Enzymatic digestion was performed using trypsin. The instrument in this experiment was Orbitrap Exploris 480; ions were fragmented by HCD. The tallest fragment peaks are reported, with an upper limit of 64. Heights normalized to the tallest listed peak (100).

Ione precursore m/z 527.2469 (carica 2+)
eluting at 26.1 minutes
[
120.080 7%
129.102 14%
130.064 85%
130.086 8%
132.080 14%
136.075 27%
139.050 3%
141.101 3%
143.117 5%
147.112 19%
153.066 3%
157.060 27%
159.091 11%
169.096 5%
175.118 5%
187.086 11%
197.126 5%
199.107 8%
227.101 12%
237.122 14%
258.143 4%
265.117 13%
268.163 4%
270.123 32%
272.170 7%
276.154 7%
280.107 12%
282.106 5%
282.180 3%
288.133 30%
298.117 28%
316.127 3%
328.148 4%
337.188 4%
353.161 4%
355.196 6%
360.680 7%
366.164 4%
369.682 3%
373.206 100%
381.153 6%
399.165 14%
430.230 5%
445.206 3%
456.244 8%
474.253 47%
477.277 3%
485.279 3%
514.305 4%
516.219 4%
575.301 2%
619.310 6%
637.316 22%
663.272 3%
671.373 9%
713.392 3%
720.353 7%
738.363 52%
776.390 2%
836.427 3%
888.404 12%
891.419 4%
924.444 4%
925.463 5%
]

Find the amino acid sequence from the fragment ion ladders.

Precursor m/z = 527.2469, charge = 2+, neutral mass = 1052.479 Da.

y-ion series, C-terminus onward, starting at 19.018 (water plus a proton):
y1 147.112: +128.094 = K
y2 276.154: +129.042 = E
y3 373.206: +97.052 = P
y4 474.253: +101.047 = T
y5 637.316: +163.063 = Y
y6 738.363: +101.047 = T
y7 924.444: +186.081 = W
The gap from the last y ion to the whole peptide (MH+) is 129.04, which corresponds to E

EWTYTPEK is the matched peptide, and its calculated mass is 1052.481 Da.

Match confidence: secure
Ions assigned: 129.102 is y1-H2O, 130.086 is y1-NH3, 136.075 is Y immonium, 147.112 is y1, 159.091 is W immonium, 199.107 is int TP, 227.101 is int PE, 237.122 is int TY-CO, 258.143 is y2-H2O, 265.117 is int TY, 276.154 is y2, 288.133 is a2, 298.117 is b2-H2O, 316.127 is b2, 328.148 is int TPE, 355.196 is y3-H2O, 360.680 is y6-H2O^2, 366.164 is int TYT, 369.682 is y6^2, 373.206 is y3, 399.165 is b3-H2O, 456.244 is y4-H2O, 474.253 is y4, 619.310 is y5-H2O, 637.316 is y5, 663.272 is b5-H2O, 720.353 is y6-H2O, 738.363 is y6, 924.444 is y7